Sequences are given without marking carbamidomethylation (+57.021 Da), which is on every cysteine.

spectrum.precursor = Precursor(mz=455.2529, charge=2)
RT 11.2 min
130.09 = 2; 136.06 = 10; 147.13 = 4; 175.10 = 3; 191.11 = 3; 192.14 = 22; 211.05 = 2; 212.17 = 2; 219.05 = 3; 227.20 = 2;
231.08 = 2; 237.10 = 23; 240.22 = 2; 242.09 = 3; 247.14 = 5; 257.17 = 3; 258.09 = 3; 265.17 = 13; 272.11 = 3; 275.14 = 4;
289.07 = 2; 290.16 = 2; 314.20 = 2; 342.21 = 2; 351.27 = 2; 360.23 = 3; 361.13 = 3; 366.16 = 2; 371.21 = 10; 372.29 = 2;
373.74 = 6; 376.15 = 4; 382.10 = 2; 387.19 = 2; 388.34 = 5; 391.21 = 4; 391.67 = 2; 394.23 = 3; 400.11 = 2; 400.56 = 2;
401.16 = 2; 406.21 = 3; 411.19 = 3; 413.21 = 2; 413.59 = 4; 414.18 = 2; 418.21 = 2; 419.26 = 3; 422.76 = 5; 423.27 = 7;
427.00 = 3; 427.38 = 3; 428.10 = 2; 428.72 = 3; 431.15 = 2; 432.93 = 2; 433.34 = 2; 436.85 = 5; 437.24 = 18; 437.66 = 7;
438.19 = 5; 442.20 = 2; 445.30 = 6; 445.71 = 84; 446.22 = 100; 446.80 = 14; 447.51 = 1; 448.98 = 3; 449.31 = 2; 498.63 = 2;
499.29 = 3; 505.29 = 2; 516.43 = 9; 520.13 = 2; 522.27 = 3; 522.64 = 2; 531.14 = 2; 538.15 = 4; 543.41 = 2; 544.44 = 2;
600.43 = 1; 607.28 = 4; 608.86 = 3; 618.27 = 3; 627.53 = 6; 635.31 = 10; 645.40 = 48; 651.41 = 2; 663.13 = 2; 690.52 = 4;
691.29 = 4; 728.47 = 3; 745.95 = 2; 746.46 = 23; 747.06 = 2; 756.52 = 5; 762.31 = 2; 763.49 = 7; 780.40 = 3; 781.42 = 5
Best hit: YTEQLKK (confidence 99%)
Mods: none
Theoretical neutral mass: 908.4967 Da
Error: -6.0 ppm
Explained intensity: 44%
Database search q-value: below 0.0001
Neutral mass: 908.491 Da
Fragment ions: 147.13: y1+ | 237.10: a2+ | 247.14: b2-H2O+ | 265.17: b2+ | 366.16: a3+ | 371.21: y3-NH3+ | 372.29: y3-NH3+ isotope | 376.15: b3-H2O+ | 388.34: y3+ | 394.23: b3+ | 446.22: precursor-H2O++ | 505.29: b4-NH3+ | 516.43: y4+ | 522.27: b4+ | 618.27: b5-NH3+ | 635.31: b5+ | 645.40: y5+ | 728.47: y6-H2O+ | 746.46: y6+ | 763.49: b6+

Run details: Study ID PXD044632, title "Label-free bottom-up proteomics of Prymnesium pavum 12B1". The origin of the sample is Prymnesium parvum. The sample: strain: 12B1; material: lyophilized cell pellet; extract: tryptic peptides (urea/SDS lysate). For digestion, trypsin was used. Spectra were recorded on Orbitrap Fusion using CID fragmentation. Fragment tolerance: 0.5 m/z.